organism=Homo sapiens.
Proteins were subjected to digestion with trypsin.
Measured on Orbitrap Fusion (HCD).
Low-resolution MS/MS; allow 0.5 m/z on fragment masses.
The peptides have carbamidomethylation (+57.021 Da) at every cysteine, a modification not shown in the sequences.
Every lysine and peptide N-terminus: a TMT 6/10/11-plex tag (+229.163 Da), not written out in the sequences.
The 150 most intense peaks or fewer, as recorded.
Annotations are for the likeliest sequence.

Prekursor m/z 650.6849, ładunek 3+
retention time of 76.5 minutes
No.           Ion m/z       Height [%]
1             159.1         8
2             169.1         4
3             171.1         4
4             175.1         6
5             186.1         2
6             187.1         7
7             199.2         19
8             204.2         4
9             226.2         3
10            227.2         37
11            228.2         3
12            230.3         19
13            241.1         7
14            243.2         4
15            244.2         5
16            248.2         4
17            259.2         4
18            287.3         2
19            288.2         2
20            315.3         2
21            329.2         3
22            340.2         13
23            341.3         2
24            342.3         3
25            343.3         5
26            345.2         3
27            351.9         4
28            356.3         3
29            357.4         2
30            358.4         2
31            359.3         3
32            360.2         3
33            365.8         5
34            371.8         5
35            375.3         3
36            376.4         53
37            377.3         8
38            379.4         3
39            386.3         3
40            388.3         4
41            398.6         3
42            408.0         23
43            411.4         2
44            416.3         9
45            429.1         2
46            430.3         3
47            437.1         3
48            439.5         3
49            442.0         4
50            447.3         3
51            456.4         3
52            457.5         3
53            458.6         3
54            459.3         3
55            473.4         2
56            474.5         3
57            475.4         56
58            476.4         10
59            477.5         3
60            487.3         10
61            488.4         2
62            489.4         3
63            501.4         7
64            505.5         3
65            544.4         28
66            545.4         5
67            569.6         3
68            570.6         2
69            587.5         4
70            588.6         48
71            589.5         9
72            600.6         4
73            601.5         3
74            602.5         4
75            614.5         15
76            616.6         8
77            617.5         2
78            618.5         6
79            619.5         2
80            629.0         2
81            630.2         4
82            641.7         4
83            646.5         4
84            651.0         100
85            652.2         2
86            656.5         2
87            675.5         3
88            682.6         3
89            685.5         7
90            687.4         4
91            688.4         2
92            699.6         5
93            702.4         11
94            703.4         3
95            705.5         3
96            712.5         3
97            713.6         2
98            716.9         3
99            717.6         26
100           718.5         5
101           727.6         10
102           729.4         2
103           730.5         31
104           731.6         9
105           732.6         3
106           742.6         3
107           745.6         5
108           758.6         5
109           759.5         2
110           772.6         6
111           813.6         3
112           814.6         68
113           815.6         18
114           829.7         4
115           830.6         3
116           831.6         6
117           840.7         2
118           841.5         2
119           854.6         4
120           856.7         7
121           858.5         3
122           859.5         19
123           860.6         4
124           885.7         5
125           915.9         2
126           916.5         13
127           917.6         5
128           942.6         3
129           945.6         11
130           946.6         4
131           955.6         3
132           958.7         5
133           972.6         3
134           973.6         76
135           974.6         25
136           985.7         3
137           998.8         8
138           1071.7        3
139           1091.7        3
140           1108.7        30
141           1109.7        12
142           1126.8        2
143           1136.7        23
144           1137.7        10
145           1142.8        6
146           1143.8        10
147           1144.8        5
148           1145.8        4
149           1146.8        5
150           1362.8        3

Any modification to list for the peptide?
None to report.

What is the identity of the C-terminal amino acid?
Lysine, i.e. K.

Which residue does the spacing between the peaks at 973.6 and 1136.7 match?
The residue mass of tyrosine (Y) is 163.1, which matches the gap of 163.1.

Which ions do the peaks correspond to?
159.1 = immonium W; 287.3 = b1; 358.4 = y1-H2O; 376.4 = y1; 377.3 = y1 13C; 388.3 = a2; 408.0 = y5++; 416.3 = b2; 475.4 = y2; 476.4 = y2 13C; 487.3 = b3 or b8++; 544.4 = b4; 545.4 = b4 13C; 588.6 = y3; 589.5 = y3 13C; 699.6 = y4-H2O; 702.4 = a5; 712.5 = b5-H2O; 717.6 = y4; 718.5 = y4 13C; 730.5 = b5; 731.6 = b5 13C; 814.6 = y5; 815.6 = y5 13C; 859.5 = b6; 860.6 = b6 13C; 916.5 = b7; 917.6 = b7 13C; 973.6 = b8; 974.6 = b8 13C; 1091.7 = y8; 1136.7 = b9; 1137.7 = b9 13C

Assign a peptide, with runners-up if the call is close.
GEAGWEGGYPEIVK, probability 0.99